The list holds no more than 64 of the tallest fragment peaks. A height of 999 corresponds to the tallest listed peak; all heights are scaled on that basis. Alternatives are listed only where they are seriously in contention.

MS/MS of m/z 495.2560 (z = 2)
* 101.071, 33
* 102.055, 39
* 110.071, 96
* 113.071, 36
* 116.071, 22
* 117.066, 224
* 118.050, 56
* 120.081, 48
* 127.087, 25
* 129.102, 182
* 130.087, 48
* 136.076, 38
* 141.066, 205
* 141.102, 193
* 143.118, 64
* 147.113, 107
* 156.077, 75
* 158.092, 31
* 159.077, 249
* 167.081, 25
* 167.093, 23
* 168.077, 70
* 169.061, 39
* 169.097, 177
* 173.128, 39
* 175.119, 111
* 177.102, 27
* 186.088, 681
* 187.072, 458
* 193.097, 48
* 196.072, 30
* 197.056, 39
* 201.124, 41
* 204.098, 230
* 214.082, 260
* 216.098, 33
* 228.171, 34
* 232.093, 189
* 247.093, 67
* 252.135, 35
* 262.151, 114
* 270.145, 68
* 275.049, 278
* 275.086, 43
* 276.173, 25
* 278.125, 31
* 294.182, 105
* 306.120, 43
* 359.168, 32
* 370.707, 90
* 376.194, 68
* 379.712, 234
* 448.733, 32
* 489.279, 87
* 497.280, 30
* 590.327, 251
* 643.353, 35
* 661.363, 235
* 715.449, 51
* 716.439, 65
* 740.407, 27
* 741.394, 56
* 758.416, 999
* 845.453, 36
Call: [Carbamidomethyl]-SSPATADKR
Reliability: 80%
Neutral mass: 988.497 Da
Identified fragments: 117.066: a1, 141.102: int(PA-CO), 158.092: y1-NH3, 159.077: int(AD-CO), 169.097: int(PA), 175.119: y1, 187.072: int(AD), 204.098: a2, 214.082: b2-H2O, 232.093: b2, 252.135: int(PAT-H2O), 270.145: int(PAT), 370.707: y7-H2O++, 379.712: y7++, 489.279: y4, 590.327: y5, 643.353: y6-H2O, 661.363: y6, 740.407: y7-H2O, 741.394: y7-NH3, 758.416: y7, 845.453: y8

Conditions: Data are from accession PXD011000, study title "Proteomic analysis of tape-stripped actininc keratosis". Sampled organism(s): Homo sapiens. The digestion used trypsin. Fragmentation: HCD; instrument: Q Exactive.